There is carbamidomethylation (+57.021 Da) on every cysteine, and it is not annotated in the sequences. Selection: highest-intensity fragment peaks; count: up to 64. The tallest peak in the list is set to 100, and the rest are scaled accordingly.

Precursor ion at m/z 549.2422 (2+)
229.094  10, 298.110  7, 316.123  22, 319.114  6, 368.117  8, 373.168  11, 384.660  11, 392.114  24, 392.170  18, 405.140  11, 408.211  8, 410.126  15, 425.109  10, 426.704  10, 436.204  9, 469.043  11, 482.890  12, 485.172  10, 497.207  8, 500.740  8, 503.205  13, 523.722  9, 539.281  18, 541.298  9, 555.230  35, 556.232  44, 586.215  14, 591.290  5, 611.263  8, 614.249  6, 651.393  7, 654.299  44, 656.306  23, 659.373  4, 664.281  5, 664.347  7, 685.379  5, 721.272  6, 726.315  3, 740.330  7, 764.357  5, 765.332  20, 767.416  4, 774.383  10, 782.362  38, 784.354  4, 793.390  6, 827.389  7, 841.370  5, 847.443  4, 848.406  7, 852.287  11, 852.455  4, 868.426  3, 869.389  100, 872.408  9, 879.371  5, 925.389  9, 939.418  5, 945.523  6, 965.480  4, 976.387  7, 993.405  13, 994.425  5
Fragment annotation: 229.094 b2, 298.110 b3-H2O, 316.123 b3, 392.170 y3, 555.230 y4, 654.299 y5, 765.332 y6-NH3, 782.362 y6, 869.389 y7
Best match: NNSQVYGCR (firm)
PTMs: only the fixed ones | Elemental formula: C43H68N16O16S | Monoisotopic mass: 1096.4720 Da | Matched intensity: 37% | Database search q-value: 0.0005 | Protein match: Peroxisomal acyl-coenzyme A oxidase 3 (Acox3, Q9EPL9) | Location: 548-556 | Observed mass: 1096.470 Da

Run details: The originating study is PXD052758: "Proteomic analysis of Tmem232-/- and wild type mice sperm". The sample material stems from Mus musculus. Sample details: material: sperm from caudal epididymis; time: 8 weeks old; multiplexed genotypes: Tmem232 knockout and wild type. Proteolytic enzyme: trypsin. The instrument in this experiment was timsTOF Pro. The peak lists were processed by MaxQuant, which moves fragments of known charge to their 1+ m/z.